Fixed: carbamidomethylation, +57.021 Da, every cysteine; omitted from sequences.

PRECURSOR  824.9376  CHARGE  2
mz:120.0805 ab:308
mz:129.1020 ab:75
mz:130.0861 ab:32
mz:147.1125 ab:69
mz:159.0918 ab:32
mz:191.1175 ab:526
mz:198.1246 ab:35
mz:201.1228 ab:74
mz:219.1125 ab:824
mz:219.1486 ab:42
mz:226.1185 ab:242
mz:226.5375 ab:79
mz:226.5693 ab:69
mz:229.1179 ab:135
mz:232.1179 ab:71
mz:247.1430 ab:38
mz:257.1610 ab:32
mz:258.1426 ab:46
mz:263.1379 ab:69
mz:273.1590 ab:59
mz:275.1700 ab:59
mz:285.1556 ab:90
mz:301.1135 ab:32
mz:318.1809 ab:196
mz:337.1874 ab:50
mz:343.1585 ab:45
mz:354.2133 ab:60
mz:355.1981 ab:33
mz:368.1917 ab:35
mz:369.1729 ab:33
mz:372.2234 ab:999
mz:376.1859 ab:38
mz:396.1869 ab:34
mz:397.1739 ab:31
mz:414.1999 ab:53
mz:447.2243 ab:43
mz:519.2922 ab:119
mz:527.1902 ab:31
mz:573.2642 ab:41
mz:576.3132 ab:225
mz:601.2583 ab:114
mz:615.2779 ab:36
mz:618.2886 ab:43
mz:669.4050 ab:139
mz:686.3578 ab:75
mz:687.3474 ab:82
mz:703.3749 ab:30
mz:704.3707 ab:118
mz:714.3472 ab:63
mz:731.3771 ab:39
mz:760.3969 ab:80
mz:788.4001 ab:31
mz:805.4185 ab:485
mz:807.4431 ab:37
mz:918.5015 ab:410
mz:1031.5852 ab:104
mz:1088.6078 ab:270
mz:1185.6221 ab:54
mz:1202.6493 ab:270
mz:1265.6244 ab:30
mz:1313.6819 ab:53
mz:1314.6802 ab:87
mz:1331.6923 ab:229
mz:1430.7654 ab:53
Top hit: AFVENGLITQGFPQK
Estimated probability: 0.99
Alternative assignments: none close
PTMs: none
Chemical formula: C76H117N19O22
Bonds covered: 13 of 14
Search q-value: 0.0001
From protein: Histidine--tRNA ligase (hisS, H9UEH2)
Position in protein: 88-102
Observed mass: 1647.861 Da
Stretches of unproven order: A1-F2
Assigned peaks:
mz:120.0805 ab:308 imm. F
mz:129.1020 ab:75 y1-H2O
mz:130.0861 ab:32 y1-NH3
mz:147.1125 ab:69 y1
mz:159.0918 ab:32 ?
mz:191.1175 ab:526 a2
mz:198.1246 ab:35 internal-PQ-CO
mz:201.1228 ab:74 internal-VE-CO
mz:219.1125 ab:824 b2
mz:219.1486 ab:42 internal-FV-CO
mz:226.1185 ab:242 internal-PQ
mz:226.5375 ab:79 ?
mz:226.5693 ab:69 ?
mz:229.1179 ab:135 internal-VE
mz:232.1179 ab:71 ?
mz:247.1430 ab:38 internal-FV
mz:257.1610 ab:32 y2-H2O
mz:258.1426 ab:46 y2-NH3
mz:263.1379 ab:69 ?
mz:273.1590 ab:59 ?
mz:275.1700 ab:59 y2
mz:285.1556 ab:90 internal-NGL
mz:301.1135 ab:32 internal-ENG
mz:318.1809 ab:196 b3
mz:337.1874 ab:50 ?
mz:343.1585 ab:45 internal-VEN
mz:354.2133 ab:60 y3-H2O
mz:355.1981 ab:33 y3-NH3
mz:368.1917 ab:35 ?
mz:369.1729 ab:33 ?
mz:372.2234 ab:999 y3
mz:376.1859 ab:38 internal-FVE
mz:396.1869 ab:34 ?
mz:397.1739 ab:31 ?
mz:414.1999 ab:53 internal-ENGL
mz:447.2243 ab:43 b4
mz:519.2922 ab:119 y4
mz:527.1902 ab:31 ?
mz:573.2642 ab:41 ?
mz:576.3132 ab:225 y5
mz:601.2583 ab:114 b6-NH3
mz:615.2779 ab:36 ?
mz:618.2886 ab:43 b6
mz:669.4050 ab:139 ?
mz:686.3578 ab:75 ?
mz:687.3474 ab:82 y6-NH3
mz:703.3749 ab:30 a7
mz:704.3707 ab:118 y6
mz:714.3472 ab:63 b7-NH3
mz:731.3771 ab:39 b7
mz:760.3969 ab:80 ?
mz:788.4001 ab:31 ?
mz:805.4185 ab:485 y7
mz:807.4431 ab:37 ?
mz:918.5015 ab:410 y8
mz:1031.5852 ab:104 y9
mz:1088.6078 ab:270 y10
mz:1185.6221 ab:54 y11-NH3
mz:1202.6493 ab:270 y11
mz:1265.6244 ab:30 ?
mz:1313.6819 ab:53 y12-H2O
mz:1314.6802 ab:87 ?
mz:1331.6923 ab:229 y12
mz:1430.7654 ab:53 y13

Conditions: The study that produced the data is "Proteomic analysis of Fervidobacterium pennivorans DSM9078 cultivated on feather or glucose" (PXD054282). Sample origin: Fervidobacterium pennivorans DSM 9078. Experimental condition: strain: DSM 9078; genome: CP003260. Cleaved with trypsin. What were the spectra measured on? Orbitrap Exploris 480.